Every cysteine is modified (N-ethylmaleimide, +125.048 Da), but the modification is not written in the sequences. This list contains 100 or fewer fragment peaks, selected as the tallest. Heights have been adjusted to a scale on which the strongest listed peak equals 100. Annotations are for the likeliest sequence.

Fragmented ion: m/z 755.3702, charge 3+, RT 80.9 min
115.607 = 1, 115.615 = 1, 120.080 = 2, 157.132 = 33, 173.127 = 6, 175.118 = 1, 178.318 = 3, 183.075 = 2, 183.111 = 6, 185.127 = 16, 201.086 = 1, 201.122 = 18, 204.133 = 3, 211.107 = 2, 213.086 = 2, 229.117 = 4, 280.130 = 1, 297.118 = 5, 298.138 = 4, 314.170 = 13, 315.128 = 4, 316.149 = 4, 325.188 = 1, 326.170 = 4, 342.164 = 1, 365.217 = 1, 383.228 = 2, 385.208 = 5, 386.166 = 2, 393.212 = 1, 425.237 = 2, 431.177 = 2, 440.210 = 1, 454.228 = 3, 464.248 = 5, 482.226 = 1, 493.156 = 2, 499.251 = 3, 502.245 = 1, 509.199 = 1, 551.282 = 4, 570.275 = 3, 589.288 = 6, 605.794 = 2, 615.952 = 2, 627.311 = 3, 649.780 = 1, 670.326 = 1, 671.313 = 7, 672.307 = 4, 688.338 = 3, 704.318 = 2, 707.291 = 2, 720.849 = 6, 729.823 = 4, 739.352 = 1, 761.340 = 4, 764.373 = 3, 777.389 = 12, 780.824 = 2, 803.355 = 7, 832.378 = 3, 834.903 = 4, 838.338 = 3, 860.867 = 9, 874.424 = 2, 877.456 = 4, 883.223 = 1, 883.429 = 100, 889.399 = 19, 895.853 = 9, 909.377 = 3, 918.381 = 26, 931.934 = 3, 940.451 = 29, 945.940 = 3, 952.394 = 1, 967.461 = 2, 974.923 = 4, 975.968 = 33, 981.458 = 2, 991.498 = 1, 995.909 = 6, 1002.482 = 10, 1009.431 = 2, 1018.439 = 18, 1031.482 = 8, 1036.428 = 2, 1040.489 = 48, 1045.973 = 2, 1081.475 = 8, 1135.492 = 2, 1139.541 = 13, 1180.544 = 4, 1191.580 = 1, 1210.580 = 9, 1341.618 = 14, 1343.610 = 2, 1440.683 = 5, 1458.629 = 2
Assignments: 175.118 y1 | 502.245 y3 | 704.318 y5 | 761.340 y6 | 832.378 y7 | 889.399 y8 | 1002.482 y9 | 1139.541 y10 | 570.275 y10++ | 1210.580 y11 | 605.794 y11++ | 1341.618 y12 | 671.313 y12++ | 1440.683 y13 | 720.849 y13++ | 777.389 y14++ | 834.903 y15++ | 883.429 y16++ | 940.451 y17++ | 975.968 y18++ | 1040.489 y19++ | 185.127 b2 | 314.170 b3 | 385.208 b4 | 499.251 b5 | 874.424 y16-H2O++ | 931.934 y17-NH3++ | 967.461 y18-NH3++ | 1031.482 y19-H2O++ | 482.226 b5-NH3 | 157.132 a2 | 183.075 int. EA-H2O | 201.086 int. EA | 201.122 int. DL-CO | 213.086 int. PD | 229.117 int. DL | 297.118 int. EAN-H2O | 315.128 int. EAN | 326.170 int. PDL | 425.237 int. PDLV | 440.210 int. NPDL | 627.311 int. PDLVMA
Sequence: AIEANPDLVMAHLGAGAMCVR (confident, 99%)
Modifications: only the fixed ones | Elemental formula: C96H158N28O29S3 | Calculated mass: 2263.0912 Da | Precursor error: -1.1 ppm | Matched intensity: 68% | Backbone bonds with an ion: 17 of 20 | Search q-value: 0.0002 | Observed mass: 2263.089 Da

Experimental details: The study's record names Yarrowia lipolytica and Rhodotorula toruloides. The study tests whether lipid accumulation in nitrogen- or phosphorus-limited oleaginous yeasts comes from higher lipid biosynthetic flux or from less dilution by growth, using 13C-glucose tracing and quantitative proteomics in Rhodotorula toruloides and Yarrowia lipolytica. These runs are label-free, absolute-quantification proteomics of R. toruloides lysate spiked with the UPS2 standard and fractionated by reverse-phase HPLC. Experimental condition: strain: IFO0880; material: cells; method: label-free data-dependent acquisition, Orbitrap Fusion Lumos. Protease for the digest: trypsin. Frag. method: HCD.